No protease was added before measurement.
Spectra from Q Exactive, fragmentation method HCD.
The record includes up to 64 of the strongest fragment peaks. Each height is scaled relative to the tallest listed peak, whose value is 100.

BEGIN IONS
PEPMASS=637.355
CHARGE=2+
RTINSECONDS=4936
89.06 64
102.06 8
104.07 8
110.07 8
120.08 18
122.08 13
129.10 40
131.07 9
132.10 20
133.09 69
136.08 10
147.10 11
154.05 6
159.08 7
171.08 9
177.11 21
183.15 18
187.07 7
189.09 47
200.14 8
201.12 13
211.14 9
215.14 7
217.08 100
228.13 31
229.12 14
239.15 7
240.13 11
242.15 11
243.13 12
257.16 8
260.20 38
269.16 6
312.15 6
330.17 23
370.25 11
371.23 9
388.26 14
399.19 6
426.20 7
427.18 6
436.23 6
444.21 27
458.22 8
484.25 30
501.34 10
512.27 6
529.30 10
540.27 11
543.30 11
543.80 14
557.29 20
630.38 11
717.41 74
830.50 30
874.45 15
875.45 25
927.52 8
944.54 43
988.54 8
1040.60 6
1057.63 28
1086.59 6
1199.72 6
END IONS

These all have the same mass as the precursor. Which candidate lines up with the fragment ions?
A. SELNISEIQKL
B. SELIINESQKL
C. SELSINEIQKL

The peptide is SELNISEIQKL (A). Matched b and y ions by option: 13 for A, 7 for B and 9 for C.

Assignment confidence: 0.99
Assignments:
217.08	b2
717.41	y6
189.09	a2
944.54	y8
260.20	y2
228.13	int(LN)
830.50	y7
1057.63	y9
444.21	b4
330.17	b3
557.29	b5
132.10	y1
388.26	y3
201.12	int(IS)
243.13	int(EL)
630.38	y5
242.15	int(IQ)
370.25	y3-H2O
540.27	b5-NH3
501.34	y4
371.23	y3-NH3
102.06	imm E
458.22	int(SEIQ)
257.16	int(QK)
927.52	y8-NH3
200.14	int(LN-CO)
426.20	b4-H2O
215.14	int(EL-CO)
427.18	b4-NH3
1040.60	y9-NH3
312.15	b3-H2O